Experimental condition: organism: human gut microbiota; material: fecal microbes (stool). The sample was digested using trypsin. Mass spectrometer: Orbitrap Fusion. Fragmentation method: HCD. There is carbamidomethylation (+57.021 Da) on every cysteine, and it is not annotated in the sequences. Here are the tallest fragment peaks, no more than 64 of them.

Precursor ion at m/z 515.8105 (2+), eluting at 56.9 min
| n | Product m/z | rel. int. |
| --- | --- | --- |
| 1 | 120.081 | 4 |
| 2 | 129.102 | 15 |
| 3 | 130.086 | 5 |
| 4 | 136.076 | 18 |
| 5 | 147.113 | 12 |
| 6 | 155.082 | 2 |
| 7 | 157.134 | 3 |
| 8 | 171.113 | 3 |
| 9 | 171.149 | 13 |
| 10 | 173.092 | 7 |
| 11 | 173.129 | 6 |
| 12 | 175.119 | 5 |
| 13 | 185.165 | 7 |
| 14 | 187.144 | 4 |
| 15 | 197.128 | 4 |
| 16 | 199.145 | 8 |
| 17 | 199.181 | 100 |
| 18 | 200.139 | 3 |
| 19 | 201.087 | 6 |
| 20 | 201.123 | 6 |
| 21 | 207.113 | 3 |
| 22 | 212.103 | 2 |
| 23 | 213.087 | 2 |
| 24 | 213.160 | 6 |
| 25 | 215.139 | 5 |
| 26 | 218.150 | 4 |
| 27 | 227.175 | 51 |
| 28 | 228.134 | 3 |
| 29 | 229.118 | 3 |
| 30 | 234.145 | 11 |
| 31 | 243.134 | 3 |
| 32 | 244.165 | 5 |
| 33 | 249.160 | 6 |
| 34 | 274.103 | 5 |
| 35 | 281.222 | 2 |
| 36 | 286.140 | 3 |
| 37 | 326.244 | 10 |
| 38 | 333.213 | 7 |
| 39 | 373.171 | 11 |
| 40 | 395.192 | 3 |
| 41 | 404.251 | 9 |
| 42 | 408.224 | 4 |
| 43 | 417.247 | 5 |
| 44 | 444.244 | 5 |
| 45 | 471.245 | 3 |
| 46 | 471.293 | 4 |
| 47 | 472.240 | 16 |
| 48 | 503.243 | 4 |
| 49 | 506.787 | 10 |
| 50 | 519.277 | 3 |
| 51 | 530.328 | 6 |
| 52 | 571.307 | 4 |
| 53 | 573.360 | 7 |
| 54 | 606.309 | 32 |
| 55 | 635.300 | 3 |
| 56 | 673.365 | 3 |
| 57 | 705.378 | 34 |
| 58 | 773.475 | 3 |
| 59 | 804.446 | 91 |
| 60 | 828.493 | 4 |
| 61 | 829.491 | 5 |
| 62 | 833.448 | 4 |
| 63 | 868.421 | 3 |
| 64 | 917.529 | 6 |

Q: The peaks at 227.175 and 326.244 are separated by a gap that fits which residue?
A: The match is valine (V): gap 99.069, residue mass 99.068.

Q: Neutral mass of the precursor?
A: The expression (m/z − 1.00728) × 2 evaluates to 1029.606 Da.

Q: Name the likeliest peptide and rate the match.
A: IIVVSDAVSK
Estimated confidence: confident, 99%

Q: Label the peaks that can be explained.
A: 129.102 y1-H2O, 130.086 y1-NH3, 147.113 y1, 171.113 internal AV, 171.149 internal VV-CO, 185.165 internal IV-CO, 199.145 internal VV, 199.181 a2, 213.160 internal IV, 227.175 b2, 234.145 y2, 274.103 internal SDA, 286.140 internal DAV, 326.244 b3, 333.213 y3, 373.171 internal VSDA, 404.251 y4, 519.277 y5, 606.309 y6, 705.378 y7, 804.446 y8, 917.529 y9

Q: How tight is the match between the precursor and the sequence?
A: A theoretical m/z of 515.8108 puts the error at -0.5 ppm.

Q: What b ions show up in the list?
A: b2 and b3.

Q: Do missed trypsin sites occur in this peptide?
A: The peptide contains none.